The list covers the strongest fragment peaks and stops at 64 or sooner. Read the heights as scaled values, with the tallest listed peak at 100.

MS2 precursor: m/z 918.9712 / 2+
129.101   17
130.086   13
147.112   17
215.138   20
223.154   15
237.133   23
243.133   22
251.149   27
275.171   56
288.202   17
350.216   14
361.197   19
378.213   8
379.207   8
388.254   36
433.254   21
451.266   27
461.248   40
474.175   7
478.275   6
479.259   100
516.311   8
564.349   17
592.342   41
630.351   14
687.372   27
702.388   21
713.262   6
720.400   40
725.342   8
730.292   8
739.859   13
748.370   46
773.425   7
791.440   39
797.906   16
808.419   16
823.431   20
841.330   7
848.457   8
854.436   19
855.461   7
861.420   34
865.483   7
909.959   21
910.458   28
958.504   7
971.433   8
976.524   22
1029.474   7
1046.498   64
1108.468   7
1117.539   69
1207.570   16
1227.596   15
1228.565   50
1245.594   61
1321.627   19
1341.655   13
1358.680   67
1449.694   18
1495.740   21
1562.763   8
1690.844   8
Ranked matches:
- EIVHLQAGQC[Propionamide]GNQIGAK (about even, 45%)
- EIVHIQAGQC[Propionamide]GNQIGAK (about even, 45%)
Ions assigned (top candidate): {"147.112": "y1", "275.171": "y3", "388.254": "y4", "516.311": "y5", "630.351": "y6", "687.372": "y7", "861.420": "y8", "1046.498": "y10", "1117.539": "y11", "1245.594": "y12", "1358.680": "y13", "1495.740": "y14", "748.370": "y14++", "797.906": "y15++", "243.133": "b2", "479.259": "b4", "592.342": "b5", "720.400": "b6", "791.440": "b7", "848.457": "b8", "976.524": "b9", "1207.570": "b11", "1321.627": "b12", "1449.694": "b13", "725.342": "b13++", "1562.763": "b14", "129.101": "y1-H2O", "130.086": "y1-NH3", "1029.474": "y10-NH3", "1228.565": "y12-NH3", "1341.655": "y13-NH3", "739.859": "y14-NH3++", "461.248": "b4-H2O", "702.388": "b6-H2O", "773.425": "b7-H2O", "958.504": "b9-H2O", "215.138": "a2", "451.266": "a4", "564.349": "a5", "909.959": "p-H2O++", "910.458": "p-NH3++", "223.154": "int(HL-CO)", "237.133": "int(VH)", "251.149": "int(HL)", "350.216": "int(IVH)", "379.207": "int(HLQ)", "474.175": "int(QC[Propionamide]GN)", "478.275": "int(VHLQ)"}

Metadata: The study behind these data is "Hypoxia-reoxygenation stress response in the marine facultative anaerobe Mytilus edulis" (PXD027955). The biological material was derived from Mytilus edulis. Recorded for this sample: material: digestive gland mitochondria; extract: phosphoprotein enrichment; treatment: hypoxia-reoxygenation (10 min anoxia, 15 min reoxygenation). Peptides were produced with trypsin as the protease. Spectrometer: Q Exactive.